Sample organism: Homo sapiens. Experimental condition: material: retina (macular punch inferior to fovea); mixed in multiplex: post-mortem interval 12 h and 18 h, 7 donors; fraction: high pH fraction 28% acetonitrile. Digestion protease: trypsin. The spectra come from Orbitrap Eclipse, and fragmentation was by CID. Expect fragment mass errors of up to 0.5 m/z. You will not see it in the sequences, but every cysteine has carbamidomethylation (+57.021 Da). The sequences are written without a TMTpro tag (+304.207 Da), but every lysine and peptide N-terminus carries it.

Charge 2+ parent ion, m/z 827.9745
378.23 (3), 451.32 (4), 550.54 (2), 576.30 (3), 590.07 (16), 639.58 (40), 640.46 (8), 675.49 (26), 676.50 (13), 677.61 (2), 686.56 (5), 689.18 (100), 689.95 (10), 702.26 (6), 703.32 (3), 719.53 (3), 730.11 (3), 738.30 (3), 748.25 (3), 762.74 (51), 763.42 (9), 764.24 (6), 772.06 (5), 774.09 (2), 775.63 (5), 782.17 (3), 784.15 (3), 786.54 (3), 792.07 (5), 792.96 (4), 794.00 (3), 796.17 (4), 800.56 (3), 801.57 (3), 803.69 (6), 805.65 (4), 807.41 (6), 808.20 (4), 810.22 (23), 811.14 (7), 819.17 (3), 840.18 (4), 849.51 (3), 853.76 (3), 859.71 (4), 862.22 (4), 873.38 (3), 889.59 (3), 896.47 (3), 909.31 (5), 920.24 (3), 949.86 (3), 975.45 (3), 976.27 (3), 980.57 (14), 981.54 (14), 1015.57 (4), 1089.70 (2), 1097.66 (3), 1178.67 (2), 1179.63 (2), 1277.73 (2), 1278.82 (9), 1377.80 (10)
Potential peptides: {"TGLVPENYVVFL": 0.90}
Formula: C73[13C]7H124N14[15N]2O21; Precursor mass error: +2.5 ppm; Matched intensity: 12%; Backbone bonds with an ion: 5 of 11; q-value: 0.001; Protein: Rho GTPase-activating protein 42 (ARHGAP42, A6NI28); Protein's organism: Homo sapiens; Order not fixed by the main ion series: T1-L3, P5-N7, V10-L12
Assignments: y8 (980.57), b3 (576.30), b4 (675.49), b7 (1015.57), b8 (1178.67), b9 (1277.73), b4+i (676.50)